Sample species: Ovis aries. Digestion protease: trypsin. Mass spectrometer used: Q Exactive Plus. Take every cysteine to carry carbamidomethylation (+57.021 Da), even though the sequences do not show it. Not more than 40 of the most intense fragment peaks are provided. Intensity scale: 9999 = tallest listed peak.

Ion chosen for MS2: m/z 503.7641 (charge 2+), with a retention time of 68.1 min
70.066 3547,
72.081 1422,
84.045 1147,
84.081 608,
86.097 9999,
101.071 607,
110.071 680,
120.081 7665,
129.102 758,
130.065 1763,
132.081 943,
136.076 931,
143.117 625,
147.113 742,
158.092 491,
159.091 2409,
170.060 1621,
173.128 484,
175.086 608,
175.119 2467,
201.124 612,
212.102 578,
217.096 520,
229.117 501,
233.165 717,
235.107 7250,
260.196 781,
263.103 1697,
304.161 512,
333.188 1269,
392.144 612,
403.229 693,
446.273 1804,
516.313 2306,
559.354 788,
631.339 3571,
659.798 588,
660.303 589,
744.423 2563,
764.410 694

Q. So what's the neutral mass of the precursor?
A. By the relation M = (m/z − 1.00728) × 2, M is 1005.514 Da.

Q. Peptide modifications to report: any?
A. No.

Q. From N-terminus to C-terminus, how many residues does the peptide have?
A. Peptide length = 8 residues.

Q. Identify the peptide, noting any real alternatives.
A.
1) DFLDLVER (confidence 99%)

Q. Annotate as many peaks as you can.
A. V immonium (72.081), E-H2O immonium (84.045), L/I immonium (86.097), F immonium (120.081), y(1)-NH3+ (158.092), y(1)+ (175.119), int LD-CO (201.124), int LD (229.117), a(2)+ (235.107), b(2)+ (263.103), y(2)+ (304.161), y(3)+ (403.229), y(4)+ (516.313), y(5)+ (631.339), y(6)+ (744.423)